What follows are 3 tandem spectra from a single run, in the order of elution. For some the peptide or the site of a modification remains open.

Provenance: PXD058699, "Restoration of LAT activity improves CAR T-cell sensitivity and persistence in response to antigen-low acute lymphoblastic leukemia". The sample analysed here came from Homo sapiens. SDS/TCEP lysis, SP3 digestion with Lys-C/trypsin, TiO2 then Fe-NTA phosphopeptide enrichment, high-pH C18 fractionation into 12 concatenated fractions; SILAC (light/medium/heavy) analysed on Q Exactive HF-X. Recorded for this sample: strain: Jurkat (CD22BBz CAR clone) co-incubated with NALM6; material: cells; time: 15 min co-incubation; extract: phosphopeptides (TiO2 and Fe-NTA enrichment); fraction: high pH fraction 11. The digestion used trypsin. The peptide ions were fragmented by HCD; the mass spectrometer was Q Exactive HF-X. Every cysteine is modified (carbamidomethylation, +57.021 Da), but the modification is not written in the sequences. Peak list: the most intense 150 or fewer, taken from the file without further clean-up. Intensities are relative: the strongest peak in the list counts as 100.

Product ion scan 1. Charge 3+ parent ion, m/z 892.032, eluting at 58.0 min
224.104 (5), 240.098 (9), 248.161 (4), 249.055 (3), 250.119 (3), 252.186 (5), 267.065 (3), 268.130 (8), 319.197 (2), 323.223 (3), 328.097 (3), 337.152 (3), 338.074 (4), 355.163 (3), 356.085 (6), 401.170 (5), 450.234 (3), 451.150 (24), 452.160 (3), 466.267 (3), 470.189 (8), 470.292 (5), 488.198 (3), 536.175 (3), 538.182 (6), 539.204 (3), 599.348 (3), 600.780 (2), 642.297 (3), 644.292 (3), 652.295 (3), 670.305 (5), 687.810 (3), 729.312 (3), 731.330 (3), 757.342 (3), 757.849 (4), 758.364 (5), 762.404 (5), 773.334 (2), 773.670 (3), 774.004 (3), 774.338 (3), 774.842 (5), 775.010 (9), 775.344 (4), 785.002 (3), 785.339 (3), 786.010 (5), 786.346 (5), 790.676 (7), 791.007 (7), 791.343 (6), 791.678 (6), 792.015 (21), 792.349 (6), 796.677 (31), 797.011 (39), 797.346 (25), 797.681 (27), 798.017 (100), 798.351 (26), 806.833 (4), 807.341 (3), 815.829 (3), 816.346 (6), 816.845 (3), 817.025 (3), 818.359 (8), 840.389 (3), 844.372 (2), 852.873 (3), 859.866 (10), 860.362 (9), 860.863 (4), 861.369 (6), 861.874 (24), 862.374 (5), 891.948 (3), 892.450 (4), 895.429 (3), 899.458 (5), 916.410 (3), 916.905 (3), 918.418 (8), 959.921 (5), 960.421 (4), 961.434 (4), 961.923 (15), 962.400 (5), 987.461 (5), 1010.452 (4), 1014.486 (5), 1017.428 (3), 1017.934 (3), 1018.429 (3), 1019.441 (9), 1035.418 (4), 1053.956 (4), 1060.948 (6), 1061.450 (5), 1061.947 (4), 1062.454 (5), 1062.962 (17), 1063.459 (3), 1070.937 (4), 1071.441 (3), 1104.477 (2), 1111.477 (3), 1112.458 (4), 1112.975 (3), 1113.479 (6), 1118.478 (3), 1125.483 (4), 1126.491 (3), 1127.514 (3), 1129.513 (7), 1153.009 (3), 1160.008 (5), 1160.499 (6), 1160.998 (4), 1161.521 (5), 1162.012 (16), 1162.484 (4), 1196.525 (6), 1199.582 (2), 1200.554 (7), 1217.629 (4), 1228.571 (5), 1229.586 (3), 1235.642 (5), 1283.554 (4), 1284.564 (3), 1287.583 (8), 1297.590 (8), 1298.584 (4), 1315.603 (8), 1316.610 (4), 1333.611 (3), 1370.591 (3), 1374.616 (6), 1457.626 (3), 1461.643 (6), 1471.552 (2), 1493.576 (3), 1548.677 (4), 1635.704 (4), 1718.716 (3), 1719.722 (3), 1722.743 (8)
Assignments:
248.161  y2 +TK
319.197  y3 +A
466.267  y4 +F
758.364  y6 +YE
895.429  y7 +H
1010.452  y8 +D
1125.483  y9 +D
1196.525  y10 +A
1283.554  y11 +S
1370.591  y12 +S
1457.626  y13 +S
729.312  y13(2+)
816.346  y15(2+) +SS
1718.716  y16 +S
859.866  y16(2+)
916.410  y17(2+) +I
959.921  y18(2+) +S
1017.428  y19(2+) +D
1060.948  y20(2+) +S
1111.477  y21(2+) +T
1160.008  y22(2+) +P
773.670  y22(3+)
356.085  b3 +STS(ph)
338.074  b3-H2O
355.163  b4-H3PO4
536.175  b5-H2O
774.004  y22(3+) M+1
774.338  y22(3+) M+2
816.845  y15(2+) M+1
860.362  y16(2+) M+1
860.863  y16(2+) M+2
861.369  y16(2+) M+3
916.905  y17(2+) M+1
960.421  y18(2+) M+1
1017.934  y19(2+) M+1
1018.429  y19(2+) M+2
1061.450  y20(2+) M+1
1061.947  y20(2+) M+2
1062.454  y20(2+) M+3
1126.491  y9 M+1
1284.564  y11 M+1
1719.722  y16 M+1
Top candidate: STS(ph)PTSDSISSSSSSADDHYEFATK
Probability: 0.50
Other possibilities: S(ph)TSPTSDSISSSSSSADDHYEFATK (0.35); ST(ph)SPTSDSISSSSSSADDHYEFATK (0.10)
Organism: Homo sapiens

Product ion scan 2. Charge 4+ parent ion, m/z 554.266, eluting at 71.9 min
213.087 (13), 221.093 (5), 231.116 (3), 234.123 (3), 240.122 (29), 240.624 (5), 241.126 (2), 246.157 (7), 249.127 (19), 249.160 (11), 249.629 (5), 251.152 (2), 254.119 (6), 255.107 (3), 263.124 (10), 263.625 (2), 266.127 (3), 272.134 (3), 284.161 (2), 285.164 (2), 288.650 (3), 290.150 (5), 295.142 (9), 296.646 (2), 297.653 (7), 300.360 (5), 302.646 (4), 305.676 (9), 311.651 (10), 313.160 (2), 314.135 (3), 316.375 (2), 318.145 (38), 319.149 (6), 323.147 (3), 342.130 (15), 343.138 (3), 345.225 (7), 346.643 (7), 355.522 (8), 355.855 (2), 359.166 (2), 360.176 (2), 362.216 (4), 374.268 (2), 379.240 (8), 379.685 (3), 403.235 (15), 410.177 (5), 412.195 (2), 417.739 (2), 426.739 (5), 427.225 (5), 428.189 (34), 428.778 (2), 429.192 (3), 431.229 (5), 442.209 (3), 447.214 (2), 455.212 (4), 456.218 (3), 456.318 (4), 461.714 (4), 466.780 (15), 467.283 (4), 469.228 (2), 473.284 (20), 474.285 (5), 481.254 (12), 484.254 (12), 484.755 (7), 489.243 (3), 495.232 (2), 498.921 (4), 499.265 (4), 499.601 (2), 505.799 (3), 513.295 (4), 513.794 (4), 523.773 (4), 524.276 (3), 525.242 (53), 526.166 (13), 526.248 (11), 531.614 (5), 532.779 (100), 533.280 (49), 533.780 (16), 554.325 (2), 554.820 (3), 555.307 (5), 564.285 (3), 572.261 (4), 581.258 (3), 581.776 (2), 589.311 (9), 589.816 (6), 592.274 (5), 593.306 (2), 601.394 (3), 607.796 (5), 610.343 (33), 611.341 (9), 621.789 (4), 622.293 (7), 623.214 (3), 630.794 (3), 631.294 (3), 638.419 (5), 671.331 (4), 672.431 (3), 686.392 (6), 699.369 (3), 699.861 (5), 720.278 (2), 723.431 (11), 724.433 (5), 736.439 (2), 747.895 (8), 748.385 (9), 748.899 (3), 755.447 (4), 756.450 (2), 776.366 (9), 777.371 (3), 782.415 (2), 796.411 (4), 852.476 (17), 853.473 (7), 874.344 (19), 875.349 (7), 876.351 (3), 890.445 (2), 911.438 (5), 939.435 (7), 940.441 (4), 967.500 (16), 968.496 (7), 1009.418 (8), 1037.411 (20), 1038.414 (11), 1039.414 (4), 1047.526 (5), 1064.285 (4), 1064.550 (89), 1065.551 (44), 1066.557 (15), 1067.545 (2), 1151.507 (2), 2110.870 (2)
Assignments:
246.157  y2 +AR
345.225  y3 +V
473.284  y4 +Q
610.343  y5 +H
305.676  y5(2+)
723.431  y6 +L
362.216  y6(2+)
852.476  y7 +E
426.739  y7(2+)
967.500  y8 +D
484.254  y8(2+)
1064.550  y9 +P
532.779  y9(2+)
355.522  y9(3+)
589.311  y10(2+) +I
699.369  y12(2+) +GY
747.895  y13(2+) +P
498.921  y13(3+)
796.411  y14(2+) +P
272.134  b2 +DR
359.166  b3 +S
526.166  b4 +S(ph)
623.214  b5 +P
720.278  b6 +P
874.344  b8 +PG
1037.411  b9 +Y
581.258  b15(3+)
593.306  y5-NH3
417.739  y7-H2O(2+)
1047.526  y9-NH3
523.773  y9-H2O(2+)
255.107  b2-NH3
428.189  b4-H3PO4
525.242  b5-H3PO4
263.124  b5-H3PO4(2+)
622.293  b6-H3PO4
311.651  b6-H3PO4(2+)
360.176  b7-H3PO4(2+)
776.366  b8-H3PO4
939.435  b9-H3PO4
1009.418  a9
213.087  int PD
221.093  int GY
251.152  int LH
266.127  int HQ
318.145  int PGY
342.130  int PDE
431.229  int PGYI
455.212  int IPDE
592.274  int PDELH
263.625  b5-H3PO4(2+) M+1
319.149  int PGY M+1
355.855  y9(3+) M+1
429.192  b4-H3PO4 M+1
474.285  y4 M+1
484.755  y8(2+) M+1
524.276  y9-H2O(2+) M+1
526.248  b5-H3PO4 M+1
533.280  y9(2+) M+1
533.780  y9(2+) M+2
589.816  y10(2+) M+1
611.341  y5 M+1
724.433  y6 M+1
777.371  b8-H3PO4 M+1
853.473  y7 M+1
875.349  b8 M+1
876.351  b8 M+2
940.441  b9-H3PO4 M+1
968.496  y8 M+1
1038.414  b9 M+1
1039.414  b9 M+2
1065.551  y9 M+1
1066.557  y9 M+2
Top candidate: DRSS(ph)PPPGYIPDELHQVAR
Probability: 0.90
Other possibilities: DRS(ph)SPPPGYIPDELHQVAR (0.05)
Formula: C93H145N28O33P; Calculated monoisotopic mass: 2213.0266 Da; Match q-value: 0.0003; Organism: Homo sapiens; Residues the ladder does not order: D1-R2, A18-R19

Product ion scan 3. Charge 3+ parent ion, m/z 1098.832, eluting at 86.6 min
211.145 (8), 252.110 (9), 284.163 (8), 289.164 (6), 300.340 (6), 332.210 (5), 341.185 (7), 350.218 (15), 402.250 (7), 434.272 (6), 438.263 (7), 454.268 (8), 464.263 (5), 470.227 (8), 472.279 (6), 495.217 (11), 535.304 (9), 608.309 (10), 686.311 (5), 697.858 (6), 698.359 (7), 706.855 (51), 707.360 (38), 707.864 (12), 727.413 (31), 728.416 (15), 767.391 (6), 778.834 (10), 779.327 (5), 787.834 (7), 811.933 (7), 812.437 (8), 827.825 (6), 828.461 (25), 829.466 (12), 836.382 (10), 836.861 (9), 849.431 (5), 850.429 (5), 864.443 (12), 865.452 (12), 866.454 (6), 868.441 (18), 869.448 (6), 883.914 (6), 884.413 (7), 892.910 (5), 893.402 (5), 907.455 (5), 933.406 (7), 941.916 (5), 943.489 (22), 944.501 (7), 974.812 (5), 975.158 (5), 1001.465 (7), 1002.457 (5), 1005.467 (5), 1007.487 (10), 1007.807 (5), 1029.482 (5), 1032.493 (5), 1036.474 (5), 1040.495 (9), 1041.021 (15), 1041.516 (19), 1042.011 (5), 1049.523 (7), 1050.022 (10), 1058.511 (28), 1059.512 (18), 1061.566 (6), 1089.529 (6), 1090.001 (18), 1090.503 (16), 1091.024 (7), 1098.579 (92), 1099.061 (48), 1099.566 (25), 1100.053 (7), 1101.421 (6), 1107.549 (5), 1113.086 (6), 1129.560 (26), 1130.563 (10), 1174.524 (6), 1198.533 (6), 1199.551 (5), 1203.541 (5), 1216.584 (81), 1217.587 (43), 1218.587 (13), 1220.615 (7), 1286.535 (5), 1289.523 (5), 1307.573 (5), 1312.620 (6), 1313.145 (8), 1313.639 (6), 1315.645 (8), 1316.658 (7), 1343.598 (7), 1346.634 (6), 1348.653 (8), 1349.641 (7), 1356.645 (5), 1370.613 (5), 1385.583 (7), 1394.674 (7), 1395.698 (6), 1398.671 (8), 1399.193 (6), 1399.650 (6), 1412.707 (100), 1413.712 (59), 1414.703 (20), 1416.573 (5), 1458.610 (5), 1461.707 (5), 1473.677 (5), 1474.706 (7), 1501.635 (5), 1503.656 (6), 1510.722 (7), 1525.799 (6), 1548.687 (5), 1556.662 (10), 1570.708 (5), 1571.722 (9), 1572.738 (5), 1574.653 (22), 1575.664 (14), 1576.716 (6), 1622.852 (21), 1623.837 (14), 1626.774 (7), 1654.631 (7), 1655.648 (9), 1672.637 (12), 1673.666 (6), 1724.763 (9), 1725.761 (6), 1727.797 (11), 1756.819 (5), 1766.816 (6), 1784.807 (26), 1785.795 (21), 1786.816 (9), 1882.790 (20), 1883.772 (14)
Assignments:
289.164  y2 +NR
402.250  y3 +L
727.413  y6 +PEV
828.461  y7 +T
943.489  y8 +D
1058.511  y9 +D
1129.560  y10 +A
1216.584  y11 +S
1315.645  y12 +V
1412.707  y13 +P
706.855  y13(2+)
1525.799  y14 +L
1622.852  y15 +P
811.933  y15(2+)
1220.615  y23(2+)
1672.637  b16
1882.790  b18 +PL
1503.656  b29(2+)
1040.495  y9-H2O
1199.551  y11-NH3
1394.674  y13-H2O
1395.698  y13-NH3
697.858  y13-H2O(2+)
1312.620  y25-H3PO4(2+)
1398.671  y27-H3PO4(2+)
1416.573  b14-H3PO4
1574.653  b16-H3PO4
1654.631  b16-H2O
787.834  b16-H3PO4(2+)
827.825  b16-H2O(2+)
1784.807  b18-H3PO4
892.910  b18-H3PO4(2+)
211.145  int PL
284.163  int PVS
470.227  int PVSAD
698.359  y13-H2O(2+) M+1
707.360  y13(2+) M+1
707.864  y13(2+) M+2
728.416  y6 M+1
812.437  y15(2+) M+1
829.466  y7 M+1
1059.512  y9 M+1
1130.563  y10 M+1
1217.587  y11 M+1
1218.587  y11 M+2
1316.658  y12 M+1
1413.712  y13 M+1
1414.703  y13 M+2
1575.664  b16-H3PO4 M+1
1655.648  b16-H2O M+1
Top candidate: VDGETAS(ph)DSESRAESAPLPVSADDTPEVLNR
Probability: 0.60
Other possibilities: VDGET(ph)ASDSESRAESAPLPVSADDTPEVLNR (0.20); VDGETASDS(ph)ESRAESAPLPVSADDTPEVLNR (0.10); VDGETASDSES(ph)RAESAPLPVSADDTPEVLNR (0.10)
Organism: Homo sapiens